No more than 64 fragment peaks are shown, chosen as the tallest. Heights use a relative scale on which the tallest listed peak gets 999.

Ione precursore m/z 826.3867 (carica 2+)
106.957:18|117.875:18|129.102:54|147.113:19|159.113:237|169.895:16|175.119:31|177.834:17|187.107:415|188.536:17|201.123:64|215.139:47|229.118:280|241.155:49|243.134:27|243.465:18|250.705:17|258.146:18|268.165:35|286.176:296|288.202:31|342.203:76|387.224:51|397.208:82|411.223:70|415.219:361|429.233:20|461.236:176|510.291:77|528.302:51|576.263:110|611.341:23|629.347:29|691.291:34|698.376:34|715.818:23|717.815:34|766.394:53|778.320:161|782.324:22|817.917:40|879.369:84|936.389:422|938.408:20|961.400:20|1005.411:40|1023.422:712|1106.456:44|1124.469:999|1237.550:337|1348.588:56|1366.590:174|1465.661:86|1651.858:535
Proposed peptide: SVVELTSGTSDDGQEK, 0.99
Explained intensity: 84%
Bond coverage: 12 of 15
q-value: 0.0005
Ions assigned:
106.957:18 n/a|117.875:18 n/a|129.102:54 y1-H2O|147.113:19 y1|159.113:237 a2|169.895:16 n/a|175.119:31 n/a|177.834:17 n/a|187.107:415 b2|188.536:17 n/a|201.123:64 int VE-CO|215.139:47 int LT|229.118:280 int VE|241.155:49 n/a|243.134:27 int EL|243.465:18 n/a|250.705:17 n/a|258.146:18 y2-H2O|268.165:35 b3-H2O|286.176:296 b3|288.202:31 n/a|342.203:76 int VEL|387.224:51 a4|397.208:82 b4-H2O|411.223:70 n/a|415.219:361 b4|429.233:20 n/a|461.236:176 y4|510.291:77 b5-H2O|528.302:51 b5|576.263:110 y5|611.341:23 b6-H2O|629.347:29 b6|691.291:34 y6|698.376:34 b7-H2O|715.818:23 n/a|717.815:34 n/a|766.394:53 n/a|778.320:161 y7|782.324:22 n/a|817.917:40 n/a|879.369:84 y8|936.389:422 y9|938.408:20 n/a|961.400:20 n/a|1005.411:40 y10-H2O|1023.422:712 y10|1106.456:44 y11-H2O|1124.469:999 y11|1237.550:337 y12|1348.588:56 y13-H2O|1366.590:174 y13|1465.661:86 y14|1651.858:535 n/a

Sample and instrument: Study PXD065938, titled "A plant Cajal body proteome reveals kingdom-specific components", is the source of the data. Material from Nicotiana benthamiana was analysed. Sample conditions: material: leaf nuclear fractions and isolated Cajal bodies; extract: fluorescence-activated sorted nuclei and particles, crosslink reversed; method: label-free, Orbitrap Exploris 480, top20 HCD; pooled peak list. Digestion: trypsin. Charge deconvolution was applied to those fragments whose charge was readable.